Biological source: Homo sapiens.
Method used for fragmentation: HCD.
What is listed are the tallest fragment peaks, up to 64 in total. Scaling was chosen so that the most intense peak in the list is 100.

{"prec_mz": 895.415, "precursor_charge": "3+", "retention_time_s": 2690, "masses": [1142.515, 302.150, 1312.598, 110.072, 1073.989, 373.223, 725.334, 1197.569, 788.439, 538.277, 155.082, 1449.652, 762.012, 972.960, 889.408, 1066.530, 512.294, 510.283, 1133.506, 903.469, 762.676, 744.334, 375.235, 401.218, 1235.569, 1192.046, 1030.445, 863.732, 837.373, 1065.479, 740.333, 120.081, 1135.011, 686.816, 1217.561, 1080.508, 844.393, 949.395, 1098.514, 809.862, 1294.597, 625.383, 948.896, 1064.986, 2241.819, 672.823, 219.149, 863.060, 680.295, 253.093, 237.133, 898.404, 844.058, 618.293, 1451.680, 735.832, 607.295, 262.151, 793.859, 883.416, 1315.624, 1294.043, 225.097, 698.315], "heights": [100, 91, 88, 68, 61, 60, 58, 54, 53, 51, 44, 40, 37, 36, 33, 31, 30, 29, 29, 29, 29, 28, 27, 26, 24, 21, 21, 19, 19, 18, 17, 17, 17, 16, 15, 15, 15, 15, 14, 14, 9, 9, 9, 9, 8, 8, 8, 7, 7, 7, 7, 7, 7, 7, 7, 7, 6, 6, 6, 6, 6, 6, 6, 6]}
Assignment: PGFVHSDGTISHHDMYDYLHLSR
Posterior probability: 0.99
Calculated monoisotopic mass: 2683.2238 Da
Intensity explained: 89%
Bond coverage: 19 of 22
From protein: Platelet-activating factor acetylhydrolase IB subunit alpha1 (PAFAH1B3, Q15102)
Position in protein: 176-198
Organism: Homo sapiens
Peak labels: H immonium 110.072 | F immonium 120.081 | b2+ 155.082 | internal-HS 225.097 | internal-VH 237.133 | internal-HD 253.093 | y2+ 262.151 | b3+ 302.150 | a4+ 373.223 | y3+ 375.235 | b4+ 401.218 | a5+ 510.283 | y4+ 512.294 | b5+ 538.277 | b6-H2O+ 607.295 | b12++ 618.293 | y5+ 625.383 | b13++ 686.816 | y11++ 725.334 | b7+ 740.333 | b14++ 744.334 | y6+ 788.439 | y12++ 793.859 | b15++ 809.862 | y13++ 837.373 | y21+++ 844.058 | y21+++ iso1 844.393 | y22+++ 863.060 | prec-H2O+++ 889.408 | b9+ 898.404 | y7+ 903.469 | b17++ 948.896 | b17++ iso1 949.395 | y16++ 972.960 | b18++ 1030.445 | y18-H2O++ 1064.986 | y18-NH3++ 1065.479 | y8+ 1066.530 | y18++ 1073.989 | b11-H2O+ 1080.508 | b11+ 1098.514 | y19-H2O++ 1133.506 | y19++ 1142.515 | y20++ 1192.046 | y9+ 1197.569 | b12-H2O+ 1217.561 | b12+ 1235.569 | y10-H2O+ 1294.597 | y10+ 1312.598 | y11+ 1449.652